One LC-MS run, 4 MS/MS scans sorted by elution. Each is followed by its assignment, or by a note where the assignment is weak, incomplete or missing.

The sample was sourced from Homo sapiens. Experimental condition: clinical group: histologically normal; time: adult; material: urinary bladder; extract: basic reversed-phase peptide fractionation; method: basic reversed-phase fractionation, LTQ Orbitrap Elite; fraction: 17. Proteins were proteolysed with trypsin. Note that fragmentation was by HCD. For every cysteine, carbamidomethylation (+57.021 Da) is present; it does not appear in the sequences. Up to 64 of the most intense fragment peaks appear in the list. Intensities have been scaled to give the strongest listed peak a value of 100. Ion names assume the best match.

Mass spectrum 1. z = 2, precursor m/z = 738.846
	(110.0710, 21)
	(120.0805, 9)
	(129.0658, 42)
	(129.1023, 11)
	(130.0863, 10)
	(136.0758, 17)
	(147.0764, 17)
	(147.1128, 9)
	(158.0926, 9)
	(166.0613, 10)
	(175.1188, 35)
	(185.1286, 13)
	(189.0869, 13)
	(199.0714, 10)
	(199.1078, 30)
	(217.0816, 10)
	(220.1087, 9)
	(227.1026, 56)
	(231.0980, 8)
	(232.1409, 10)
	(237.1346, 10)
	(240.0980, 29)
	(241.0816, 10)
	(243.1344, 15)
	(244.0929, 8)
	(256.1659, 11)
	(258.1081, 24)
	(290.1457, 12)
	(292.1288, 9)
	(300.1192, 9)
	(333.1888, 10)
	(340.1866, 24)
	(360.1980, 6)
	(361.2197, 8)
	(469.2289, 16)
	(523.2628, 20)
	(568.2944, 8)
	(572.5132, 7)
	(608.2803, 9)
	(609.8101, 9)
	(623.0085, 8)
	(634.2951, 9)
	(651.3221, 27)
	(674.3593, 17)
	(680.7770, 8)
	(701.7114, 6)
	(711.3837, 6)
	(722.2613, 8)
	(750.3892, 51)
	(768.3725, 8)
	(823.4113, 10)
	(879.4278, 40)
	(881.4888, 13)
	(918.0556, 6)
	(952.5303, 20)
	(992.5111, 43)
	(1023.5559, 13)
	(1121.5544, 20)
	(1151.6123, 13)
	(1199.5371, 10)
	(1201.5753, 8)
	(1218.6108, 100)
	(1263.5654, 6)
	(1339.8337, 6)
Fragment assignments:
136.0758,imm. Y
158.0926,y1-NH3
175.1188,y1
199.1078,internal-PE-CO
227.1026,internal-PE
232.1409,y2
240.0980,b2-H2O
241.0816,b2-NH3
243.1344,internal-EL
258.1081,b2
292.1288,internal-QY
340.1866,internal-PEL
360.1980,y3
469.2289,internal-PELE
523.2628,y4
568.2944,internal-PELEV
609.8101,y10^2
634.2951,y5-NH3
651.3221,y5
750.3892,y6
879.4278,y7
992.5111,y8
1121.5544,y9
1201.5753,y10-NH3
1218.6108,y10
Likeliest peptide: EQPELEVQYQGR via the M+1 peak, probable
Chemical formula: C63H98N18O23 | Matched intensity: 59% | Bond coverage: 10 of 11 | Protein: Follistatin (FST, P19883) | Order taken from the database: E1-Q2

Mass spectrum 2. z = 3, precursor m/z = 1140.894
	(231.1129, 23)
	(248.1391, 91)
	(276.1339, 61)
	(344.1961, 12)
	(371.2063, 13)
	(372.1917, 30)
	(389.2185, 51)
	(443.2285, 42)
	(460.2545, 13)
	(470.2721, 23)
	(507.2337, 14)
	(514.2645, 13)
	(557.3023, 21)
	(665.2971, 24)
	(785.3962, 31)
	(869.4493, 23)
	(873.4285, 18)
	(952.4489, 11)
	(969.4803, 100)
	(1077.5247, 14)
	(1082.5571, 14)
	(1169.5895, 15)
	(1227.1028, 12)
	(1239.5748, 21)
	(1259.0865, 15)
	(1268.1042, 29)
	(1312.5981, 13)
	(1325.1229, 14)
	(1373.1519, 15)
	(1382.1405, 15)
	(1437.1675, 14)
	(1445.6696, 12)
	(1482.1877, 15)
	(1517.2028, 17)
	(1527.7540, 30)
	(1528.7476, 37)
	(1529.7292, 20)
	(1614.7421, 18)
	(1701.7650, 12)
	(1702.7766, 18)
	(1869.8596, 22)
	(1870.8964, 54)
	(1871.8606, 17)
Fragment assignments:
248.1391,a2
276.1339,b2
371.2063,b3-H2O
372.1917,b3-NH3
389.2185,b3
443.2285,b4-NH3
460.2545,b4
470.2721,y4
507.2337,internal-PASGHG
514.2645,b5-NH3
557.3023,y5
785.3962,y7
869.4493,b8-NH3
952.4489,y9-NH3
969.4803,y9
1082.5571,y10
1169.5895,y11
1259.0865,y27-NH3^2
1527.7540,y15
1528.7476,y15 13C
Likeliest peptide: QFIAAQNLGPASGHGTPASSPSSSSLPSPMSPTPR via the M+1 peak, probable
Chemical formula: C146H231N43O50S | Matched intensity: 60% | Bond coverage: 10 of 34 | Protein: Palladin (PALLD, Q8WX93) | Order taken from the database: Q1-F2, A5-S20, P21-S24, P27-S28, P29-M30, P32-R35

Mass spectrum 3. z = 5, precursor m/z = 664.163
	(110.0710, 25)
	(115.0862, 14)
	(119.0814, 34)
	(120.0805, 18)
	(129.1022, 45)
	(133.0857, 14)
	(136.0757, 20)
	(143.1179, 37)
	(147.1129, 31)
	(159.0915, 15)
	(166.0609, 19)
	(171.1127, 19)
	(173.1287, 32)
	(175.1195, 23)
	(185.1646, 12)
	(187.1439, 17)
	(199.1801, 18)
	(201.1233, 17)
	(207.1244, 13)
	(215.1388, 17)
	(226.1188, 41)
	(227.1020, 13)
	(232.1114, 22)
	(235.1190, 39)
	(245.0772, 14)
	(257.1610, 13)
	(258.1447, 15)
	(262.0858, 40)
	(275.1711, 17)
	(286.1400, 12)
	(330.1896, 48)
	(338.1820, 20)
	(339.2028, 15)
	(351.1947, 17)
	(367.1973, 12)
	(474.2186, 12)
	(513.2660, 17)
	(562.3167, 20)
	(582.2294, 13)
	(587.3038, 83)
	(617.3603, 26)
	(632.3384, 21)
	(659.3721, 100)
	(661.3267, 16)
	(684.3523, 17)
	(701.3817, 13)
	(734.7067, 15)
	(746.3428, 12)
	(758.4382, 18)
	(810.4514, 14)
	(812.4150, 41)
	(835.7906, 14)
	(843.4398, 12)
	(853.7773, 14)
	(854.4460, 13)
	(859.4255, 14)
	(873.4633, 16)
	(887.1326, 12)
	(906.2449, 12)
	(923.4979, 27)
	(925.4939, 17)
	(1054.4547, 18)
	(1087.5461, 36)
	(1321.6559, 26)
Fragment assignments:
110.0710,imm. H
129.1022,y1-H2O
147.1129,y1
257.1610,y2-H2O
258.1447,y2-NH3
275.1711,y2
286.1400,internal-PST
330.1896,y6^2
339.2028,internal-LPQ
474.2186,b4
513.2660,internal-PSTVQ
562.3167,y5
587.3038,b5
659.3721,y6
684.3523,b6
758.4382,y7
812.4150,b7
835.7906,y23^3
853.7773,b23^3
873.4633,y8
925.4939,b8
Likeliest peptide: KTDELPQLVTLPHPN(deam)LHGPEILDVPSTVQK, favoured; KTDELPQLVTLPHPNLHGPEILDVPSTVQK via the M+1 peak, outside chance
Protein: Fibronectin (FN1, P02751)

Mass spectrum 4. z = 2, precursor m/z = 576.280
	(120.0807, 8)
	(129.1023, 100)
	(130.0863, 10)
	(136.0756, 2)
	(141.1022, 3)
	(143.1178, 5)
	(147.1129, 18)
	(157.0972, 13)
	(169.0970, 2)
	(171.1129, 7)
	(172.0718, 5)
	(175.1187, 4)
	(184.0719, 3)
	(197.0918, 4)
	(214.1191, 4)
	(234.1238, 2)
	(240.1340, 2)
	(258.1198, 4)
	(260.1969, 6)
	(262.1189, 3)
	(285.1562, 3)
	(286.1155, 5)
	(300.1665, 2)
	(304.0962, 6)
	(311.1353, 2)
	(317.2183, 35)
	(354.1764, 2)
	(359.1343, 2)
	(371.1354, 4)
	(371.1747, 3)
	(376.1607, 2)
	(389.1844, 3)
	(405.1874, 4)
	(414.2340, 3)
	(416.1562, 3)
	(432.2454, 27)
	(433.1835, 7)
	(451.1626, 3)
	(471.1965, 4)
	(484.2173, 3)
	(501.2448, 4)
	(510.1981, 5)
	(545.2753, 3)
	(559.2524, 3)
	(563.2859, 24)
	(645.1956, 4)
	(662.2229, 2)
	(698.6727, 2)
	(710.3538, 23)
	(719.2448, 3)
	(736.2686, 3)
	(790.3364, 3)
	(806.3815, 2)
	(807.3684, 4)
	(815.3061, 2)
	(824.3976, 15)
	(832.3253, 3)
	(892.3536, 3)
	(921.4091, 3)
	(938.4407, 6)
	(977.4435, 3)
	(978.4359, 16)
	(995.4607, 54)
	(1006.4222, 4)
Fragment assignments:
120.0807,imm. F
129.1023,a1
130.0863,y1-NH3
143.1178,internal-GL-CO
147.1129,y1
157.0972,b1
171.1129,internal-GL
172.0718,internal-GN
214.1191,b2
234.1238,internal-NF-CO
260.1969,y2
262.1189,internal-NF
286.1155,internal-GNN
300.1665,a3
304.0962,internal-MDG
311.1353,b3-NH3
317.2183,y3
376.1607,internal-NNF
414.2340,y4-H2O
432.2454,y4
433.1835,internal-GNNF
451.1626,internal-FMDG
545.2753,y5-H2O
563.2859,y5
710.3538,y6
806.3815,y7-H2O
807.3684,y7-NH3
824.3976,y7
892.3536,b8
921.4091,y8-NH3
938.4407,y8
977.4435,y9-H2O
978.4359,y9-NH3
995.4607,y9
Likeliest peptide: (carb)-IGNNFMDGLK, secure
Chemical formula: C49H78N14O16S | Matched intensity: 82% | Bond coverage: 9 of 9 | Protein: Calponin-1 (CNN1, P51911) | Order taken from the database: none